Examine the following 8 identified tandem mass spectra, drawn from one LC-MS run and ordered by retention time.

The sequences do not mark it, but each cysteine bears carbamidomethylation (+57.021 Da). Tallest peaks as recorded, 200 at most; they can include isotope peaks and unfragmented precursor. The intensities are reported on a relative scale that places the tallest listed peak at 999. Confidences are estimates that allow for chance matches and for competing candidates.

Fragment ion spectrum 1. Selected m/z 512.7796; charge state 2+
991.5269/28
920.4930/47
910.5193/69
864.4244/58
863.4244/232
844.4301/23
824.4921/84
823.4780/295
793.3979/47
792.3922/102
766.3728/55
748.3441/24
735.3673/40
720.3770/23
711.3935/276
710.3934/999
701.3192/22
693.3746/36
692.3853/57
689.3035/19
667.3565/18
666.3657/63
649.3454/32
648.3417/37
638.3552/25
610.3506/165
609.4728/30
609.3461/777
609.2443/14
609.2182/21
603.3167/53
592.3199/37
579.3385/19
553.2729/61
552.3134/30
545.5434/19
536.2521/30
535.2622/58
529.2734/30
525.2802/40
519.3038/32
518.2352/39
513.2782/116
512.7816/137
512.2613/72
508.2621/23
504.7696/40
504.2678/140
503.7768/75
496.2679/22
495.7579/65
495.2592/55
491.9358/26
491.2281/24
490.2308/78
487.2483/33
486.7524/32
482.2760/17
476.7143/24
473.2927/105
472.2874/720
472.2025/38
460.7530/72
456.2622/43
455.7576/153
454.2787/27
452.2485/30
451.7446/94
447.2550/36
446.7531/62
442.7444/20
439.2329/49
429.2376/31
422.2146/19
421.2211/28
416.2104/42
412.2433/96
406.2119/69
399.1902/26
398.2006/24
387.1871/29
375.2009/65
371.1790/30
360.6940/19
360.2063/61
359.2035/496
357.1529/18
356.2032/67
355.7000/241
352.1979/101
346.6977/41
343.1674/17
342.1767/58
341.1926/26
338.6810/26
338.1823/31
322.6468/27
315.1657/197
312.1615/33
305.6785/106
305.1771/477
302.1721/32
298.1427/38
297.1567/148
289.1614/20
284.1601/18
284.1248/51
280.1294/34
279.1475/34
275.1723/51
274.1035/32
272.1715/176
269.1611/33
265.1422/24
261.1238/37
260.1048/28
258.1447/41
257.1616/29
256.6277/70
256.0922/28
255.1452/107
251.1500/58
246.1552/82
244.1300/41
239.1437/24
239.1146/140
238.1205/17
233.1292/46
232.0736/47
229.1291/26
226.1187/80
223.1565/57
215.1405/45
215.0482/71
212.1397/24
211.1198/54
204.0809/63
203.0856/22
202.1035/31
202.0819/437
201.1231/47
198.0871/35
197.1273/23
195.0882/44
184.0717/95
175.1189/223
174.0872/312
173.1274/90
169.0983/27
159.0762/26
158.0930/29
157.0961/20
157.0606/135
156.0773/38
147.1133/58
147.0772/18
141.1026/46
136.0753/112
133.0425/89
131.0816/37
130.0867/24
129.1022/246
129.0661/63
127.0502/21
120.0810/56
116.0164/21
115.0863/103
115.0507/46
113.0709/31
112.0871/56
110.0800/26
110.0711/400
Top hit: NSLTHISPR
Conf.: 99%
Competing matches: none close
Calculated monoisotopic mass: 1023.5461 Da; Bond coverage: 8 of 8; Taxon: Homo sapiens; Stretches of unproven order: none
Labelled peaks: y6 at 710.3934 | y5 at 609.3461 | y4 at 472.2874 | y3 at 359.2035 | y5++ at 305.1771 | b2 at 202.0819 | immonium H at 110.0711 | a2 at 174.0872 | y7 at 823.4780 | y6 iso1 at 711.3935 | y6++ at 355.7000 | y1 at 175.1189 | b3 at 315.1657 | y2 at 272.1715 | y5 iso1 at 610.3506 | y8++ at 455.7576 | b3-H2O at 297.1567 | p-NH3++ at 504.2678 | internal-TH at 239.1146 | p++ at 512.7816 | p++ iso1 at 513.2782 | y2-NH3 at 255.1452 | y5++ iso1 at 305.6785 | y4 iso1 at 473.2927 | internal-LTH at 352.1979 | y7++ at 412.2433 | b2-H2O at 184.0717 | internal-SL-CO at 173.1274 | p-H2O++ at 503.7768 | y6++ iso1 at 356.2032 | y8-H2O++ at 446.7531 | y3 iso1 at 360.2063 | b5 at 553.2729 | b5-H2O at 535.2622 | internal-HI at 251.1500 | y3-NH3 at 342.1767 | internal-HI-CO at 223.1565 | y6-H2O at 692.3853 | immonium R-NH3 at 112.0871 | internal-TH-CO at 211.1198 | internal-SLTH at 439.2329 | internal-SL at 201.1231 | internal-LT at 215.1405 | y8++ iso1 at 456.2622 | b4 at 416.2104 | y6-H2O++ at 346.6977 | a5 at 525.2802 | p-NH3++ iso1 at 504.7696 | b3-NH3 at 298.1427 | b6-H2O at 648.3417 | y5-NH3 at 592.3199 | y8-H2O++ iso1 at 447.2550 | b6-H2O iso1 at 649.3454 | internal-SLT at 302.1721 | internal-HIS at 338.1823 | y1-NH3 at 158.0930 | y4-H2O at 454.2787 | y3-H2O at 341.1926 | b4-NH3 at 399.1902 | b4-H2O at 398.2006 | internal-LT-H2O at 197.1273 | b2 iso1 at 203.0856 | internal-SLT-H2O at 284.1601
Looks chimeric with: KREDCSPADKPYIDEAR/4 at m/z 513.25, with y2 at 246.1552 | y3 at 375.2009 | b4 at 529.2734 | b5 at 689.3035 | y6 at 766.3728 | y7 at 863.4244 | y8 at 991.5269

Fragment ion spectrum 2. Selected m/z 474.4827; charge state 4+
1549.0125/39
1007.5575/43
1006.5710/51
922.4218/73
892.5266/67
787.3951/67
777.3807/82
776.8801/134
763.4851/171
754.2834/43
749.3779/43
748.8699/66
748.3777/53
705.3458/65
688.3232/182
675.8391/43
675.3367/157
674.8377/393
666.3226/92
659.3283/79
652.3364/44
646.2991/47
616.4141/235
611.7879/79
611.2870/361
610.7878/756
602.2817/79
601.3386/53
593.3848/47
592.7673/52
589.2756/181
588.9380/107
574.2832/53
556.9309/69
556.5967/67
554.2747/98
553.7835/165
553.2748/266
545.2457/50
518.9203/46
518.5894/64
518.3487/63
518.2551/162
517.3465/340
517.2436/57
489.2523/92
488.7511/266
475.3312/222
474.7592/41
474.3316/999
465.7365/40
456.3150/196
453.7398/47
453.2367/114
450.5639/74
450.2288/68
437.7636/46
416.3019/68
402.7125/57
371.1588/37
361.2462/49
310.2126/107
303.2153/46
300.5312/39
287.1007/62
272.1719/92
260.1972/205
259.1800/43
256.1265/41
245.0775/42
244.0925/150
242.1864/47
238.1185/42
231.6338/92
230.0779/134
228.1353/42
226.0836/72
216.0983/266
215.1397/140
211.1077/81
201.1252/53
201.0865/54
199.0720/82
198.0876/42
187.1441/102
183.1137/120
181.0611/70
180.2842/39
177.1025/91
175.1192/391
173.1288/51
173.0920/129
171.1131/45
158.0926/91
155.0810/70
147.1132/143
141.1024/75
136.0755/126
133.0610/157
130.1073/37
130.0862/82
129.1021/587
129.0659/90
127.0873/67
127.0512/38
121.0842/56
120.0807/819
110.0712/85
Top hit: LNDGFKDEATVNEMRR
Conf.: 99%
Competing matches: none close
Calculated monoisotopic mass: 1893.9003 Da; Bond coverage: 12 of 15; Taxon: Homo sapiens; Stretches of unproven order: L1-N2, N12-E13, M14-R15
Labelled peaks: immonium F at 120.0807 | y10++ at 610.7878 | y11++ at 674.8377 | y1 at 175.1192 | y10++ iso1 at 611.2870 | internal-NE-CO at 216.0983 | y8++ at 488.7511 | y9++ at 553.2748 | y5-NH3 at 688.3232 | y13+++ at 518.2551 | y11++ iso1 at 675.3367 | internal-NE at 244.0925 | y13++ at 776.8801 | internal-ND at 230.0779 | internal-AT at 173.0920 | internal-TV-H2O at 183.1137 | y7++ at 453.2367 | y11-NH3++ at 666.3226 | y3++ at 231.6338 | y8++ iso1 at 489.2523 | y1-NH3 at 158.0926 | y13++ iso1 at 777.3807 | b2-NH3 at 211.1077 | y10++ iso2 at 611.7879 | y10-NH3++ at 602.2817 | y11+++ iso1 at 450.5639 | internal-NE-H2O at 226.0836 | internal-AT-H2O at 155.0810 | y14+++ iso1 at 556.9309 | y11+++ at 450.2288 | y14+++ at 556.5967 | y6-NH3 at 787.3951 | y5 at 705.3458 | y13+++ iso1 at 518.5894 | internal-NDG at 287.1007 | y6++ at 402.7125 | immonium F iso1 at 121.0842 | internal-EA at 201.0865 | y4-NH3 at 574.2832 | y12++ at 748.3777 | internal-TV at 201.1252 | internal-TV-CO at 173.1288 | y7++ iso1 at 453.7398 | y13+++ iso2 at 518.9203 | y11++ iso2 at 675.8391 | internal-DE at 245.0775 | b2 at 228.1353

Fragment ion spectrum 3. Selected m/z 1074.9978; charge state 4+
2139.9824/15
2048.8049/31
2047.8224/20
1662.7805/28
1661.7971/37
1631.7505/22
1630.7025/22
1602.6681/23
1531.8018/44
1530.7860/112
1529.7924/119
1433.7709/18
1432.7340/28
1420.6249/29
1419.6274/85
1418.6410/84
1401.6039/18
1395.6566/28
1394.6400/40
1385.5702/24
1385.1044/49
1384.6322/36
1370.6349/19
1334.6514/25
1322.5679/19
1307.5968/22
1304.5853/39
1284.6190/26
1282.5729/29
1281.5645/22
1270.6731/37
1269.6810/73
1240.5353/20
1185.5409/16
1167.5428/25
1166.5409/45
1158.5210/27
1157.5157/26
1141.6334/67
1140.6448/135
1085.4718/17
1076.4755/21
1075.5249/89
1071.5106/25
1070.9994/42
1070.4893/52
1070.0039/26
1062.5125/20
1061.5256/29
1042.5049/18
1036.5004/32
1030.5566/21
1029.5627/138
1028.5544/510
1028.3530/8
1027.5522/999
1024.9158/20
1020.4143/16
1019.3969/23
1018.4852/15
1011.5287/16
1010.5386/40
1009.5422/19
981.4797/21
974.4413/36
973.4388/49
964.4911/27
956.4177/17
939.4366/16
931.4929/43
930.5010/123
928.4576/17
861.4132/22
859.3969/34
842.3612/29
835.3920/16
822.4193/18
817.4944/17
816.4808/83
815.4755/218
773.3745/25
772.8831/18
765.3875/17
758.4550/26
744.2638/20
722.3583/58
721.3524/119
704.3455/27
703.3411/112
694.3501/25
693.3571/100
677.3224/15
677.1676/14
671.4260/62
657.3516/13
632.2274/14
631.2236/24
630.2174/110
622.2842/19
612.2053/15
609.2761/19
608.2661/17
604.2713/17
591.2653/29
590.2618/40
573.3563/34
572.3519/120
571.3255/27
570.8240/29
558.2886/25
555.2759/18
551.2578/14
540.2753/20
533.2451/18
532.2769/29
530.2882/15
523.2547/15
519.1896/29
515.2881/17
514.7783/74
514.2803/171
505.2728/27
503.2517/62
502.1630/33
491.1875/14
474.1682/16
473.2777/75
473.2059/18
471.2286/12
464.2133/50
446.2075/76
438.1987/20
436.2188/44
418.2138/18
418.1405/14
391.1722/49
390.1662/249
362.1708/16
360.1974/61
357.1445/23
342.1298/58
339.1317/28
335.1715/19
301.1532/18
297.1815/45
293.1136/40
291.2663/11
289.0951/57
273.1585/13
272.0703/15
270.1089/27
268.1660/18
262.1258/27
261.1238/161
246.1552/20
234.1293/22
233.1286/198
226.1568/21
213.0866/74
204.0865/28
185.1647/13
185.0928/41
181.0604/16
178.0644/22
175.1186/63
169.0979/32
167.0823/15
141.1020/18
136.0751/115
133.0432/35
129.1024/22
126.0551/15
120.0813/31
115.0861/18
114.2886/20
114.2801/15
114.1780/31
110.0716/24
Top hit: YGSGVSGIPYGQPKQENDFNPDECQPYELPDGSVVINAR
Conf.: 99%
Competing matches: none close
Calculated monoisotopic mass: 4295.9706 Da; Bond coverage: 22 of 38; Taxon: Homo sapiens; Stretches of unproven order: Y1-V5, S6-G7, P9-Y10, G11-Q12, P13-D18, F19-N20, P21-E23, C24-Q25
Labelled peaks: y10 at 1027.5522 | y10 iso1 at 1028.5544 | internal-PYE at 390.1662 | y8 at 815.4755 | internal-PY-CO at 233.1286 | y10++ at 514.2803 | internal-PY at 261.1238 | y10 iso2 at 1029.5627 | y11 at 1140.6448 | y9 at 930.5010 | y5 at 572.3519 | y14 at 1529.7924 | b8 at 721.3524 | immonium Y at 136.0751 | b8-H2O at 703.3411 | y14 iso1 at 1530.7860 | internal-PDECQ at 630.2174 | a8 at 693.3571 | y8 iso1 at 816.4808 | b5-H2O at 446.2075 | y4 at 473.2777 | y10++ iso1 at 514.7783 | internal-PD at 213.0866 | y12 at 1269.6810 | y1 at 175.1186 | internal-PYEL at 503.2517 | y6 at 671.4260 | y3 at 360.1974 | internal-PDE at 342.1298 | b8 iso1 at 722.3583 | internal-CQ at 289.0951 | p-H2O++++ at 1070.4893 | b5 at 464.2133 | internal-PYE iso1 at 391.1722 | b12 at 1166.5409 | y14 iso2 at 1531.8018 | a5 at 436.2188 | internal-PD-CO at 185.0928 | internal-YE at 293.1136 | y10-NH3 at 1010.5386 | b7-H2O at 590.2618 | immonium C(cam) at 133.0432 | y5 iso1 at 573.3563 | internal-PDEC at 502.1630 | immonium F at 120.0813 | y11++ at 570.8240 | b7-H2O iso1 at 591.2653 | y13 at 1432.7340 | internal-PY iso1 at 262.1258 | b8-H2O iso1 at 704.3455 | internal-PDG at 270.1089 | y10-H2O++ at 505.2728 | y11++ iso1 at 571.3255 | y7 at 758.4550 | b20++ at 1070.0039 | b12 iso1 at 1167.5428 | internal-PDECQ iso1 at 631.2236 | internal-PY-CO iso1 at 234.1293 | b16-NH3 at 1631.7505 | b10 at 981.4797 | internal-PK at 226.1568 | y2 at 246.1552 | b23++ at 1240.5353 | y10-H2O at 1009.5422 | b6-H2O at 533.2451 | internal-PDGSVV at 555.2759 | internal-GSGV at 301.1532 | internal-GIP at 268.1660 | b7 at 608.2661 | y14++ at 765.3875 | b18++ at 939.4366 | internal-NDFN at 491.1875 | internal-ECQ at 418.1405 | internal-PDECQ iso2 at 632.2274

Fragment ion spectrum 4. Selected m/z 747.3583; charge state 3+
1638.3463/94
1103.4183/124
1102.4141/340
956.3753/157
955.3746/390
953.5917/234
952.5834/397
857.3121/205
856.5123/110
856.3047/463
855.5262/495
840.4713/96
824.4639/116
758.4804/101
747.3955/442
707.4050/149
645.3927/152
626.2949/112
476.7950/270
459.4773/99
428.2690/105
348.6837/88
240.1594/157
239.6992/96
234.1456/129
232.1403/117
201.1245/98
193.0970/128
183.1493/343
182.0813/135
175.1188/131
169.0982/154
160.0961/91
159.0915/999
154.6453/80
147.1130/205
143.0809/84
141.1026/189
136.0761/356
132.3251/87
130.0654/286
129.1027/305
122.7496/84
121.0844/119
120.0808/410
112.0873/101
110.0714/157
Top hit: (pyro)-QDFCHGQVM(ox)WPPLSALQVK
Conf.: 90%
Competing matches: none close
Calculated monoisotopic mass: 2239.0554 Da; Bond coverage: 8 of 18; Taxon: Homo sapiens; Stretches of unproven order: Q1-Q7, S14-V18
Labelled peaks: immonium W at 159.0915 | y8 at 855.5262 | b7 at 856.3047 | immonium F at 120.0808 | y9 at 952.5834 | b8 at 955.3746 | b9 at 1102.4141 | y1-H2O at 129.1027 | y9++ at 476.7950 | y9 iso1 at 953.5917 | b7 iso1 at 857.3121 | y1 at 147.1130 | immonium H at 110.0714 | b8 iso1 at 956.3753 | y6 at 645.3927 | b9 iso1 at 1103.4183 | y8++ at 428.2690 | y7 at 758.4804 | internal-LS at 201.1245 | immonium W iso1 at 160.0961

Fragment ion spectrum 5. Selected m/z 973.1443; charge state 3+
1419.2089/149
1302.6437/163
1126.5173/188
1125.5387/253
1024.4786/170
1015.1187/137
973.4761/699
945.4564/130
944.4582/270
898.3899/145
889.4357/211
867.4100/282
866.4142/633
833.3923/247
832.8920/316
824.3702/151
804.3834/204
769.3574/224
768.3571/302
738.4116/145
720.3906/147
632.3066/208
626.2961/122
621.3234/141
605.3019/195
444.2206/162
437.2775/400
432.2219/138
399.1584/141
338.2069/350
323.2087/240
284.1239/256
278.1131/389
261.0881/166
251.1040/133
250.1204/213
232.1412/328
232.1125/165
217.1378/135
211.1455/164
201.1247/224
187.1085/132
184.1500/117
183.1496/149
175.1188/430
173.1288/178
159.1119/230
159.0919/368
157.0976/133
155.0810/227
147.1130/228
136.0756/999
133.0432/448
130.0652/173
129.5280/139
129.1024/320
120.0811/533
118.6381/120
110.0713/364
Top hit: (pyro)-QLLVDSVTDSVLGPNGDVTGTPHTSPDGR
Conf.: 90%
Competing matches: none close
Calculated monoisotopic mass: 2916.4101 Da; Bond coverage: 13 of 28; Taxon: Homo sapiens; Stretches of unproven order: Q1-L3, D5-V7, T8-V11, P14-V18, G20-T21, P22-H23, T24-S25, P26-D27
Labelled peaks: y8 at 866.4142 | y1 at 175.1188 | b4 at 437.2775 | immonium H at 110.0713 | b3 at 338.2069 | y2 at 232.1412 | y17++ at 832.8920 | y8 iso1 at 867.4100 | y11 at 1125.5387 | y17++ iso1 at 833.3923 | y18++ at 889.4357 | y6 at 632.3066 | y16++ at 804.3834 | y10 at 1024.4786 | y4 at 444.2206 | y17-NH3++ at 824.3702 | b7-H2O at 720.3906 | b7 at 738.4116 | b6-H2O at 621.3234

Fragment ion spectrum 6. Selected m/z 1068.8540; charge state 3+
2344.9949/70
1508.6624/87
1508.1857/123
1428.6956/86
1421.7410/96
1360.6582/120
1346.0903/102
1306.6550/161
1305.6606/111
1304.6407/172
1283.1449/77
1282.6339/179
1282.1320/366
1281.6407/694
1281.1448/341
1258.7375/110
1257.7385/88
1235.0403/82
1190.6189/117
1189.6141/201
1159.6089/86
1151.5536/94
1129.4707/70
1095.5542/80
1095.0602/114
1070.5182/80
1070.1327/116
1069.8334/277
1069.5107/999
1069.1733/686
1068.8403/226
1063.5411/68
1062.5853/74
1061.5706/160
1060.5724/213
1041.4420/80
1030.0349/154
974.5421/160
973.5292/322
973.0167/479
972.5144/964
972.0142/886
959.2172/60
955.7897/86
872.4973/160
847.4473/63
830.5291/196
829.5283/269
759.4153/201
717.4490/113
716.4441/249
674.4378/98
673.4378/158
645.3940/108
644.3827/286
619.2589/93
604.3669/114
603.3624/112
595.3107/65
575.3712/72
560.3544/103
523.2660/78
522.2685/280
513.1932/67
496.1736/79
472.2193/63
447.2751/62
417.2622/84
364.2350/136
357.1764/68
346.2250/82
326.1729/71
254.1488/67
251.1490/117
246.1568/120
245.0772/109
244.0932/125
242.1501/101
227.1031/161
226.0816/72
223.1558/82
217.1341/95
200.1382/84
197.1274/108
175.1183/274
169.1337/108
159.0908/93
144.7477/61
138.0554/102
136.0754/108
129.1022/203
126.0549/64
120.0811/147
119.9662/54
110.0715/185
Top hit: LQDEGTPFQMDPETGLITVREPLDFEAR
Conf.: 90%
Competing matches: none close
Calculated monoisotopic mass: 3203.5445 Da; Bond coverage: 9 of 27; Taxon: Homo sapiens; Stretches of unproven order: L1-Q2, E4-T6, P7-Q9, M10-D11, P12-E21, P22-D24, F25-E26
Labelled peaks: y17++ iso1 at 972.5144 | y17++ at 972.0142 | y22++ iso1 at 1281.6407 | y17++ iso2 at 973.0167 | y22++ iso2 at 1282.1320 | y22++ at 1281.1448 | y4 at 522.2685 | y1 at 175.1183 | y22++ iso3 at 1282.6339 | immonium F at 120.0811 | y2 at 246.1568 | y19++ at 1095.0602 | b2 at 242.1501 | internal-PFQMD at 619.2589 | y19++ iso1 at 1095.5542 | internal-PLD at 326.1729 | b3 at 357.1764 | y7 at 847.4473

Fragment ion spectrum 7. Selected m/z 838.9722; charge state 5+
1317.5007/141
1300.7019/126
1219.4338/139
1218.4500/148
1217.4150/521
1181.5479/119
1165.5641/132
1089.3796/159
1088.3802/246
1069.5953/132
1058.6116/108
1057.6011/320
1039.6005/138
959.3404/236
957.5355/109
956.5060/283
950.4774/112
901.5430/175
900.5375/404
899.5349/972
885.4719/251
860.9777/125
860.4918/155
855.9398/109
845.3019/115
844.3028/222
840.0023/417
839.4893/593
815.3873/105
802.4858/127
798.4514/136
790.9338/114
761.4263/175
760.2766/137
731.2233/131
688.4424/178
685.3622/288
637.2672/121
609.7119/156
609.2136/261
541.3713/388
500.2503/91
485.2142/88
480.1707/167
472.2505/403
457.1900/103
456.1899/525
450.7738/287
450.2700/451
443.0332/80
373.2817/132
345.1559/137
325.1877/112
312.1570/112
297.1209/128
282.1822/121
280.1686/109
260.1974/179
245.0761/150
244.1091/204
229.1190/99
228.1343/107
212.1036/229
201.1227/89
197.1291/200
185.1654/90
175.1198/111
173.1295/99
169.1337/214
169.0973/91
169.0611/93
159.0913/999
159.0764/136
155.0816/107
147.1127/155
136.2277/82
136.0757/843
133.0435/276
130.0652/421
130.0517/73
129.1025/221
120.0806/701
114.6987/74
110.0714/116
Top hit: GCHESCLDEEVEGQGFCSGPGWDPVTGWGTPNFPALLK
Conf.: 90%
Competing matches: none close
Calculated monoisotopic mass: 4189.8245 Da; Bond coverage: 14 of 37; Taxon: Homo sapiens; Stretches of unproven order: G1-C6, V11-T26, G27-W28, G29-T30, P34-A35
Labelled peaks: immonium W at 159.0913 | y8 at 899.5349 | immonium F at 120.0806 | internal-PGWD at 456.1899 | b10 at 1217.4150 | y8++ at 450.2700 | y8 iso1 at 900.5375 | y5 at 541.3713 | y10 at 1057.6011 | y8++ iso1 at 450.7738 | immonium C(cam) at 133.0435 | b10++ at 609.2136 | b9 at 1088.3802 | b8 at 959.3404 | internal-PN at 212.1036 | b7 at 844.3028 | y1-H2O at 129.1025 | internal-PV-CO at 169.1337 | internal-GW at 244.1091 | internal-PV at 197.1291 | y2 at 260.1974 | y6 at 688.4424 | y8 iso2 at 901.5430 | b8++ at 480.1707 | b9 iso1 at 1089.3796 | b10++ iso1 at 609.7119 | y1 at 147.1127 | internal-DE at 245.0761 | y10-H2O at 1039.6005 | internal-TGW at 345.1559 | internal-TG at 159.0764 | y3 at 373.2817 | b6 at 731.2233 | y7 at 802.4858 | y12 at 1300.7019 | internal-PAL at 282.1822 | immonium H at 110.0714 | b7 iso1 at 845.3019 | y15-NH3++ at 790.9338 | internal-DPV at 312.1570 | y10 iso1 at 1058.6116 | internal-GP at 155.0816 | internal-PGWD iso1 at 457.1900 | internal-VT-CO at 173.1295 | internal-LD at 229.1190 | internal-PA at 169.0973 | internal-VT at 201.1227

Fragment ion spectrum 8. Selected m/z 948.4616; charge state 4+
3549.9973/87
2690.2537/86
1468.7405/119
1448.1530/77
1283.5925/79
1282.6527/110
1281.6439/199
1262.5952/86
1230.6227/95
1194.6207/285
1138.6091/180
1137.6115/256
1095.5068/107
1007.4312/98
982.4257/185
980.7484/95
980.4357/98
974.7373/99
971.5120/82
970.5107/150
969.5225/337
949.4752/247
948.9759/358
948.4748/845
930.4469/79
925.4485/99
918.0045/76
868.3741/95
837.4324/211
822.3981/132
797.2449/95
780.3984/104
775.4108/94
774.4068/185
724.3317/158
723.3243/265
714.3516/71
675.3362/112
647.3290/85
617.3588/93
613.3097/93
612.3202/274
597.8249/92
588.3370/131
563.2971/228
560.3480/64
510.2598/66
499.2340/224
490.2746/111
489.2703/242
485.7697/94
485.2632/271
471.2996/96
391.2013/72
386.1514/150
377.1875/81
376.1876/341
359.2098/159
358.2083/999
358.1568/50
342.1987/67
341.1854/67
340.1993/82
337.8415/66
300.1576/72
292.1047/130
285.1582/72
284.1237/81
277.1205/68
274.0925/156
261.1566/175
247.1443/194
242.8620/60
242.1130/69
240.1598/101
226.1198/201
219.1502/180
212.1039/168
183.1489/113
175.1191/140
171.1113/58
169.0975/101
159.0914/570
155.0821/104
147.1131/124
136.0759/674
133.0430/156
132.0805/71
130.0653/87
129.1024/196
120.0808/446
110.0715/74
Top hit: VFELVGEPSIYCTSNDDQVGIWSGPAPQCIIPNK
Conf.: 90%
Competing matches: none close
Calculated monoisotopic mass: 3789.8018 Da; Bond coverage: 13 of 33; Taxon: Homo sapiens; Stretches of unproven order: V1-F2, G6-E7, P8-W22, P25-A26, P27-I30
Labelled peaks: y3 at 358.2083 | immonium Y at 136.0759 | immonium W at 159.0914 | immonium F at 120.0808 | b3 at 376.1876 | y8 at 969.5225 | y11 at 1194.6207 | internal-PQCII at 612.3202 | y8++ at 485.2632 | y10 at 1137.6115 | b4 at 489.2703 | internal-PQCI at 499.2340 | internal-PQ at 226.1198 | y12 at 1281.6439 | y1-H2O at 129.1024 | b2 at 247.1443 | b7 at 774.4068 | y10 iso1 at 1138.6091 | a2 at 219.1502 | y2 at 261.1566 | internal-PN at 212.1039 | y3 iso1 at 359.2098 | immonium C(cam) at 133.0430 | internal-PQC at 386.1514 | b5 at 588.3370 | y1 at 147.1131 | b4 iso1 at 490.2746 | y12 iso1 at 1282.6527 | internal-GP at 155.0821 | internal-PA at 169.0975 | y4 at 471.2996 | b7 iso1 at 775.4108 | y8++ iso1 at 485.7697 | y11++ at 597.8249 | y3-H2O at 340.1993 | internal-GEP at 284.1237 | b3 iso1 at 377.1875 | internal-QVG at 285.1582 | internal-SGP at 242.1130 | internal-FE at 277.1205 | y3-NH3 at 341.1854 | a5 at 560.3480 | internal-GI at 171.1113

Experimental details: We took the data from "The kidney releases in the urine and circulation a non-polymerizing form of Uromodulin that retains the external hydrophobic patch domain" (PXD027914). Sample from Homo sapiens. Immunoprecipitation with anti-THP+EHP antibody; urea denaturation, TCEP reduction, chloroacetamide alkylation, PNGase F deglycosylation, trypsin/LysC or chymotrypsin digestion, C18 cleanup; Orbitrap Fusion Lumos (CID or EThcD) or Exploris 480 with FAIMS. Conditions of this sample: material: urine; method: Orbitrap Exploris 480, FAIMS 3 compensation voltages, 180 min gradient. Protein cleavage by trypsin. The spectra were recorded with HCD fragmentation.